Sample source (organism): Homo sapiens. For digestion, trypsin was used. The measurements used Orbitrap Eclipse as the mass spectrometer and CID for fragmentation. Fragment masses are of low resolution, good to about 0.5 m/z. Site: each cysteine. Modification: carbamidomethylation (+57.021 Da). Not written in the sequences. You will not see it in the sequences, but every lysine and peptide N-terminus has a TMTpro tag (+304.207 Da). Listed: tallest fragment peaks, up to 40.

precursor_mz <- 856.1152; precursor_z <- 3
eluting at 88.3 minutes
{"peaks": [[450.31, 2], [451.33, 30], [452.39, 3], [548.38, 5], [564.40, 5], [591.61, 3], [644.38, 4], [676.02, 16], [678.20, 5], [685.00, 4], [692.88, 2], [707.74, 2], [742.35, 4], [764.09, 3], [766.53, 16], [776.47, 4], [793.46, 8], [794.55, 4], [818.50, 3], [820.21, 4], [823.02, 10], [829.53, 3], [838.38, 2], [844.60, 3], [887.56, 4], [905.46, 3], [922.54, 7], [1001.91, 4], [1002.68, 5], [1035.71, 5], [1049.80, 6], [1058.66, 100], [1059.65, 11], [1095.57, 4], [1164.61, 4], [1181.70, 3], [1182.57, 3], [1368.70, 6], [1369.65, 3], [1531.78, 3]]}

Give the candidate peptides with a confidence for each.
SVVDENFSWYLEDNIK
Estimated confidence: 0.99
Also possible: -

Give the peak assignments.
{"451.33": "y1", "452.39": "y1 isotope", "564.40": "y2", "676.02": "b9-H2O++", "685.00": "b9++", "692.88": "y8++", "766.53": "b10++", "776.47": "y4-NH3", "793.46": "y4", "794.55": "y4 isotope", "823.02": "b11++", "887.56": "b12++", "905.46": "y5-NH3", "922.54": "y5", "1001.91": "b14++", "1035.71": "y6", "1058.66": "b15++", "1095.57": "b7", "1164.61": "b8-H2O", "1181.70": "y7-NH3", "1182.57": "b8", "1368.70": "b9", "1369.65": "b9 isotope", "1531.78": "b10"}

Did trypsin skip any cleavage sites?
Missed sites: 0.